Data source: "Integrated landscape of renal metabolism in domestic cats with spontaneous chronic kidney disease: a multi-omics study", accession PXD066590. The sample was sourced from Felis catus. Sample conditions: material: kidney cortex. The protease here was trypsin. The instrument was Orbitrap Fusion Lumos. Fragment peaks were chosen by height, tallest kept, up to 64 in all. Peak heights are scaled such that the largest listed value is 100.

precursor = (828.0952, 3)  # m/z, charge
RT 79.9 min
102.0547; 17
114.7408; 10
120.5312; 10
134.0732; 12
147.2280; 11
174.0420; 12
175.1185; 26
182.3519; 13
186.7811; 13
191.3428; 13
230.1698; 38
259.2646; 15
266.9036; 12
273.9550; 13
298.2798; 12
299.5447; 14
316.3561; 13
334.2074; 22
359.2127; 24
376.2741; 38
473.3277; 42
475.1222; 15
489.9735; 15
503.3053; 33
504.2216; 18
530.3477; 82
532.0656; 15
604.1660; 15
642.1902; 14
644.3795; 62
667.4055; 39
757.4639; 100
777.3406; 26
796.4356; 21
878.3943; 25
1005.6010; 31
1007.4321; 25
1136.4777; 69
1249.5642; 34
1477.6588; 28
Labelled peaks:
102.0547 → Imm-E
230.1698 → tag ion
334.2074 → y(4)++
376.2741 → y(1)
473.3277 → y(2)
503.3053 → y(8)++
530.3477 → y(3)
667.4055 → y(4)
777.3406 → b(5)
878.3943 → b(6)
1005.6010 → y(8)
1007.4321 → b(7)
1136.4777 → b(8)
1249.5642 → b(9)
1477.6588 → b(11)
Peptide: [TMT6plex]-DTSEDTEELVEPVAAHGPK[TMT6plex]
Reliability: very strong
Alternative assignments: -
Mods: a TMT 6/10/11-plex tag on the N-terminus and a TMT 6/10/11-plex tag on K19
Theoretical neutral mass: 2481.2641 Da
Error: -0.1 ppm
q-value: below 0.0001
Precursor neutral mass: 2481.264 Da
Residues whose order the peaks leave open: D1-D5, V10-E11, P12-A15